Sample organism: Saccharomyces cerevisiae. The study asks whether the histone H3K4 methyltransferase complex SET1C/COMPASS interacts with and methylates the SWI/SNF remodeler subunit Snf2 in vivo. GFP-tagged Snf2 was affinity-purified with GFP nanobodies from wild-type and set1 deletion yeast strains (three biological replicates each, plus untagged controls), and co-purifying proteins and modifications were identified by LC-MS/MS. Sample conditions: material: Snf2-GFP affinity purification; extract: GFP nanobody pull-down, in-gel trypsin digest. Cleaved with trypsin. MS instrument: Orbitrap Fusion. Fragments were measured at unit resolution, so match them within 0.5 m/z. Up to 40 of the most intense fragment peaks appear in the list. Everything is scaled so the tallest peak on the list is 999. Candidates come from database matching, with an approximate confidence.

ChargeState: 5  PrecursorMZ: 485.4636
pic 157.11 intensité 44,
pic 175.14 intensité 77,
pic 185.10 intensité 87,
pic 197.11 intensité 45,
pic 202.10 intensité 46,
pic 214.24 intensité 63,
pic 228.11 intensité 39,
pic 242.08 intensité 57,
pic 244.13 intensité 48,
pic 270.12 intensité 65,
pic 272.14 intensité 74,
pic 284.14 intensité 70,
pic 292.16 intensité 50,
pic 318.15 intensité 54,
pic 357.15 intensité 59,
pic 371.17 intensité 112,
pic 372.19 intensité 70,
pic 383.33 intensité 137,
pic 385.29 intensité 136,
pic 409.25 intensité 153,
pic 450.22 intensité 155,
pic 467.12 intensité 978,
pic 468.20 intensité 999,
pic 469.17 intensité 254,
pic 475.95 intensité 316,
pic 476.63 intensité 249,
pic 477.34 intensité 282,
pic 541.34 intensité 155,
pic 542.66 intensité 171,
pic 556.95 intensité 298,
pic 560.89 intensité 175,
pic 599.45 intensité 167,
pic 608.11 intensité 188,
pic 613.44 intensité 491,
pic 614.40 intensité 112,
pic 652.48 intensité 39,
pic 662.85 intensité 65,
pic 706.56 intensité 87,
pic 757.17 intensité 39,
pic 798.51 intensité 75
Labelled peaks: y1 = 175.14, b2 = 185.10, a3 = 270.12, b4-17 or y10(3+) = 409.25, b5 = 541.34, y14(3+) = 542.66, y9(2+) = 556.95, y10(2+) = 613.44, b6-17 = 652.48, y11(2+) = 662.85, y12(2+) = 706.56, y13(2+) = 757.17, b7 = 798.51
Matches: {"IALQDKEITSVLS[Formyl]NLHESNKR": 0.45, "IALQDKEITSVLSNLHES[Formyl]NKR": 0.20, "IALQDKEITS[Formyl]VLSNLHESNKR": 0.10}
The peaks do not settle the modification site.
Neutral mass: 2422.282 Da